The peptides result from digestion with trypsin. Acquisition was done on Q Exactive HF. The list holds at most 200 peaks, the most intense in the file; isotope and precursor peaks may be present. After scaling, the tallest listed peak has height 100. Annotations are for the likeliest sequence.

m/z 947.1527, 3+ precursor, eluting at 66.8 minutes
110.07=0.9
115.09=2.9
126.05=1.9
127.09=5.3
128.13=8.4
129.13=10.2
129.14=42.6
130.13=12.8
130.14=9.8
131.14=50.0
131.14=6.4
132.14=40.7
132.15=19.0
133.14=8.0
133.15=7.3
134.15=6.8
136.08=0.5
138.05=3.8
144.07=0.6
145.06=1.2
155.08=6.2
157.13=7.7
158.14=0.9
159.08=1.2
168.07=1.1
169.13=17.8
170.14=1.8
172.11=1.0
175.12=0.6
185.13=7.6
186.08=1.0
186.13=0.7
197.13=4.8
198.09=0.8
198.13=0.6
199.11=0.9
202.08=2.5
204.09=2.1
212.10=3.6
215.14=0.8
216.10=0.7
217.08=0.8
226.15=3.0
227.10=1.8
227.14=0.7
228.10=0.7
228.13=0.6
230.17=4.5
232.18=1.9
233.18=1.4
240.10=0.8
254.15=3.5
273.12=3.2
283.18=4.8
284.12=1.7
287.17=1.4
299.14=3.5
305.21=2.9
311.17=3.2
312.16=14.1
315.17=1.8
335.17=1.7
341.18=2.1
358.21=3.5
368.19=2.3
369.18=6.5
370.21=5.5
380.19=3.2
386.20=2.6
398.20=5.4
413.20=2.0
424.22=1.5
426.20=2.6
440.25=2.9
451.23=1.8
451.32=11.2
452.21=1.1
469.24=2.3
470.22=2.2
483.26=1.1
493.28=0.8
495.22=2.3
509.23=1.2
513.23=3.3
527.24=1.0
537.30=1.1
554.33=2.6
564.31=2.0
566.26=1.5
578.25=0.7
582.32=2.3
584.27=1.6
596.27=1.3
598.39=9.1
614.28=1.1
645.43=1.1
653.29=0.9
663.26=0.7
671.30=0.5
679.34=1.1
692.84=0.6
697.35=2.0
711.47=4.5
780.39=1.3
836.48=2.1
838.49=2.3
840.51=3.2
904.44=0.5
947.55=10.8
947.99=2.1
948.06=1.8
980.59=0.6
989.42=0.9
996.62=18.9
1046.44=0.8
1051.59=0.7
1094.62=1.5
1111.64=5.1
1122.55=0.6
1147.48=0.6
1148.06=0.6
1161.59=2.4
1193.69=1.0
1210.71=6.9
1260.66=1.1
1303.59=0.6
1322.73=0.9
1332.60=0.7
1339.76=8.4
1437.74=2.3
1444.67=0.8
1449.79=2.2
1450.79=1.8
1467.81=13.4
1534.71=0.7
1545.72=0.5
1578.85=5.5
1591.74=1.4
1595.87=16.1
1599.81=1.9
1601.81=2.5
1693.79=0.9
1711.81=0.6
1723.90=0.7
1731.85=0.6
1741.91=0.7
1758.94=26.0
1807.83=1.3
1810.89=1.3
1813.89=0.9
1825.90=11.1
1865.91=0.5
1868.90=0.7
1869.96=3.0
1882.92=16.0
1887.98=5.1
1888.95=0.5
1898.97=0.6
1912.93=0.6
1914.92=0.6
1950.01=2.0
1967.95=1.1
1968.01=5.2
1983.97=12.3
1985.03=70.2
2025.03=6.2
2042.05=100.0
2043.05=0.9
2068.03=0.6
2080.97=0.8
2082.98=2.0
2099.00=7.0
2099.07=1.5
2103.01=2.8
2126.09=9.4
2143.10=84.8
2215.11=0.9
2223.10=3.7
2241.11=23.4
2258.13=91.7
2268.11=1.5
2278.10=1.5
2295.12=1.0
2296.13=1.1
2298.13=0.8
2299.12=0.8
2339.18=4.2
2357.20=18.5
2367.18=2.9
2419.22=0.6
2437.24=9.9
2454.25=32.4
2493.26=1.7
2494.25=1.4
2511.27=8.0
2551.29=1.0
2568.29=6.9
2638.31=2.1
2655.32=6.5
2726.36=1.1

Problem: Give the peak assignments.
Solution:
- 451.32: y1 +K[TMTpro]
- 598.39: y2 +F
- 711.47: y3 +L
- 996.62: y5 +RE
- 1111.64: y6 +D
- 1210.71: y7 +V
- 1339.76: y8 +E
- 1467.81: y9 +Q
- 1595.87: y10 +Q
- 1758.94: y11 +Y
- 1887.98: y12 +E
- 1985.03: y13 +P
- 2042.05: y14 +G
- 2143.10: y15 +T
- 2258.13: y16 +D
- 2357.20: y17 +V
- 2454.25: y18 +P
- 2511.27: y19 +G
- 2568.29: y20 +G
- 2655.32: y21 +S
- 2726.36: y22 +A
- 185.13: b2 +LA
- 386.20: b5 +SGG
- 483.26: b6 +P
- 582.32: b7 +V
- 697.35: b8 +D
- 1094.62: y6-NH3
- 1193.69: y7-NH3
- 1322.73: y8-NH3
- 1449.79: y9-H2O
- 1578.85: y10-NH3
- 1741.91: y11-NH3
- 1869.96: y12-H2O
- 1968.01: y13-NH3
- 2025.03: y14-NH3
- 2126.09: y15-NH3
- 2241.11: y16-NH3
- 2339.18: y17-H2O
- 2437.24: y18-NH3
- 2493.26: y19-H2O
- 2638.31: y21-NH3
- 254.15: b3-H2O
- 311.17: b4-H2O
- 368.19: b5-H2O
- 564.31: b7-H2O
- 679.34: b8-H2O
- 780.39: b9-H2O
- 157.13: a2
- 358.21: a5
- 554.33: a7
- 127.09: GP-CO internal
- 145.06: SG internal
- 155.08: GP internal
- 159.08: AS internal
- 169.13: PV-CO internal
- 197.13: PV internal
- 198.09: ASG-H2O internal
- 199.11: PE-CO internal
- 202.08: SGG internal
- 212.10: GGP internal
- 216.10: ASG internal
- 217.08: DT internal
- 227.10: PE internal
- 273.12: ASGG internal
- 284.12: GPE internal
- 299.14: SGGP internal
- 312.16: PVD internal
- 369.18: GPVD internal
- 413.20: PVDT internal
- 470.22: PVDTG internal
- 136.08: imm(Y)
- 305.21: cleaved tag
- 128.13: reporter
- 129.13: reporter
- 129.14: reporter
- 130.13: reporter
- 130.14: reporter
- 131.14: reporter
- 131.14: reporter
- 132.14: reporter
- 132.15: reporter
- 133.14: reporter
- 133.15: reporter
- 134.15: reporter
- 158.14: a2 13C
- 170.14: PV-CO internal 13C
- 186.13: b2 13C
- 198.13: PV internal 13C
- 1450.79: y9-H2O 13C
- 2043.05: y14 13C
- 2494.25: y19-H2O 13C

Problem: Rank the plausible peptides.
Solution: LASGGPVDTGPEYQQEVDRELFK[TMTpro] (almost certain)

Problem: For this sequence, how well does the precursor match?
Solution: We calculate m/z 947.1526, so the error is +0.1 ppm.